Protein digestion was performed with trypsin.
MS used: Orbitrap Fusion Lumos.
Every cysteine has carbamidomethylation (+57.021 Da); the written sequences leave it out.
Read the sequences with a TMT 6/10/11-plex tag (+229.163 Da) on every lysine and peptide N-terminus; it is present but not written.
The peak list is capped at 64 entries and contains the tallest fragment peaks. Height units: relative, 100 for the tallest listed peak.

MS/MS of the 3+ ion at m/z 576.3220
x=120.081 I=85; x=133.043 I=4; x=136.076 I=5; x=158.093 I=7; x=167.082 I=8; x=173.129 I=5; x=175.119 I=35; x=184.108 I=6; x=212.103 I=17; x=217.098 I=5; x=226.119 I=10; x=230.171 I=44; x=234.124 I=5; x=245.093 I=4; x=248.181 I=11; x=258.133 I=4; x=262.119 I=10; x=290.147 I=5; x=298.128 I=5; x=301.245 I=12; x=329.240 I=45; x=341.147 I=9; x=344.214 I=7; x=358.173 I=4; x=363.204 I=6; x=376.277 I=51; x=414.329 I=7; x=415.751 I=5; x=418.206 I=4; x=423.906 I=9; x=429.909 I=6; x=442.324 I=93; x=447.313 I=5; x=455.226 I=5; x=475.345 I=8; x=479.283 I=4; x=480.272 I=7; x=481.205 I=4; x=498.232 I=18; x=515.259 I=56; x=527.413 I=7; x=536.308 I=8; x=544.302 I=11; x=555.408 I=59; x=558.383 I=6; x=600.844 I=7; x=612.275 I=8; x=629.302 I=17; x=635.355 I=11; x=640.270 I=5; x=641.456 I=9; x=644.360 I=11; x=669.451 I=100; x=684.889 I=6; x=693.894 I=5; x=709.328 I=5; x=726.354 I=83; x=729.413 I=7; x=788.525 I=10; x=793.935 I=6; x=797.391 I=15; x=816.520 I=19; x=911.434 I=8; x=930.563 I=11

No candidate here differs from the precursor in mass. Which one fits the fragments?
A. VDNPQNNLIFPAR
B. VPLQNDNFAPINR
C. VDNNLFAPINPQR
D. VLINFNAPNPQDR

VLINFNAPNPQDR, listed as D. The matched b and y ions number 3 for A, 2 for B, 2 for C and 15 for D.

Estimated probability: 99%
Peak identities:
120.08	imm(F)
158.09	y1-NH3
175.12	y1
184.11	int(PN-CO)
212.10	int(PN)
226.12	int(PQ)
230.17	whole tag
234.12	int(NF-CO)
258.13	y4^2
262.12	int(NF)
290.15	y2
301.25	a1
329.24	b1
341.15	int(PQD)
414.33	a2
418.21	y3
442.32	b2
498.23	y4-NH3
515.26	y4
527.41	a3
555.41	b3
612.28	y5-NH3
629.30	y5
641.46	a4
669.45	b4
709.33	y6-NH3
726.35	y6
788.53	a5
797.39	y7
816.52	b5
911.43	y8
930.56	b6